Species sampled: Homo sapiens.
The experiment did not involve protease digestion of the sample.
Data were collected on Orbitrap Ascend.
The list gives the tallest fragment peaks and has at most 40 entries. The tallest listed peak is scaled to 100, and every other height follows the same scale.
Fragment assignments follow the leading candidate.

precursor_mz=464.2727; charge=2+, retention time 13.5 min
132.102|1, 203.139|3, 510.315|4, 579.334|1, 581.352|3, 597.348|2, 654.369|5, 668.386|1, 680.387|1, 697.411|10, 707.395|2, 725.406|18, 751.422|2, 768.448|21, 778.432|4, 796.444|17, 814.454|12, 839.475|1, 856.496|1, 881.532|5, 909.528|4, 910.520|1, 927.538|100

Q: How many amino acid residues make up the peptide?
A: 10 amino acid residues.

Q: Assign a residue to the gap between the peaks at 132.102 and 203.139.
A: The peaks are 71.037 apart, matching alanine (A) with residue mass 71.037.

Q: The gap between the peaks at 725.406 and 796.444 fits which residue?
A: They sit 71.038 apart, and that matches alanine (A) (residue mass 71.037).

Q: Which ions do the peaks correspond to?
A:
mz,ion
132.102,y1 +L
203.139,y2 +A
856.496,y9
510.315,b5
597.348,b6 +S
654.369,b7 +G
725.406,b8 +A
796.444,b9 +A
839.475,y9-17
579.334,b6-18
707.395,b8-18
778.432,b9-18
697.411,a8
768.448,a9
927.538,precursor

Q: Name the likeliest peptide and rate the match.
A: APRGKSGAAL
Certainty: 99%